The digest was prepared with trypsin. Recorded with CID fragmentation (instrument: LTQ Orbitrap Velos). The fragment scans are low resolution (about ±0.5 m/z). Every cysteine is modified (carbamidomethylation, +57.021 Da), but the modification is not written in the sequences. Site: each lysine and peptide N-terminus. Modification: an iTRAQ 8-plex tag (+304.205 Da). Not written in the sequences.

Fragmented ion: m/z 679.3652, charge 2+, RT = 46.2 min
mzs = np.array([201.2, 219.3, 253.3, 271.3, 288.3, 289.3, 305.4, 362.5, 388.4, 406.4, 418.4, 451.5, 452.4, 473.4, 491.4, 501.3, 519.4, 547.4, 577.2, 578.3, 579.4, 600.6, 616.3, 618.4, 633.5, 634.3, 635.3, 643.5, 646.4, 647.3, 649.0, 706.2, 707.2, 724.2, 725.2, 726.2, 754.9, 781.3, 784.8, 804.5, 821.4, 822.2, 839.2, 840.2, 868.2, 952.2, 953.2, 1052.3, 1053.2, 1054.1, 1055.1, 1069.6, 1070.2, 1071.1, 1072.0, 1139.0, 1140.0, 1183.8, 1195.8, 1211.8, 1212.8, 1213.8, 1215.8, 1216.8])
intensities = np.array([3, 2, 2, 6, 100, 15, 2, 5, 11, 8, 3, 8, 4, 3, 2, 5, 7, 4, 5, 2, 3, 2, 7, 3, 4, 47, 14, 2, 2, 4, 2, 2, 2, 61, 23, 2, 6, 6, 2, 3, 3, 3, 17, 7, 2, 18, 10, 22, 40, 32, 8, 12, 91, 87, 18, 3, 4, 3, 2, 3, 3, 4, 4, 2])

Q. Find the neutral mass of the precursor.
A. Result 1356.716 Da; calc: (m/z − 1.00728) × 2.

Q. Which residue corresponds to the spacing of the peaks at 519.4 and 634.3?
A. The interval measures 114.9 and matches aspartate (D), residue mass 115.0.

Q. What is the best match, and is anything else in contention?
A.
- TIDFSSDLR, probability 99%

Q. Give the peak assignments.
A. 288.3 (y2), 577.2 (y5), 724.2 (y6), 839.2 (y7), 952.2 (y8), 406.4 (b1), 519.4 (b2), 634.3 (b3), 781.3 (b4), 868.2 (b5), 1070.2 (b7), 706.2 (y6-H2O), 501.3 (b2-H2O), 616.3 (b3-H2O), 1052.3 (b7-H2O), 578.3 (y5 iso1), 635.3 (b3 iso1), 725.2 (y6 iso1), 840.2 (y7 iso1), 953.2 (y8 iso1)

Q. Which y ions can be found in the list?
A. y2, y5, y6, y7 and y8.

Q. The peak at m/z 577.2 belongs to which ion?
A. m/z 577.2 is assigned as y5, that is, the last 5 residues (SSDLR), charge 1+.

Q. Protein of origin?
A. non-specific serine/threonine protein kinase (Lats1, F1M2K4, Rattus norvegicus), residues 1012 to 1020; it is shared, with other genes numbering 1.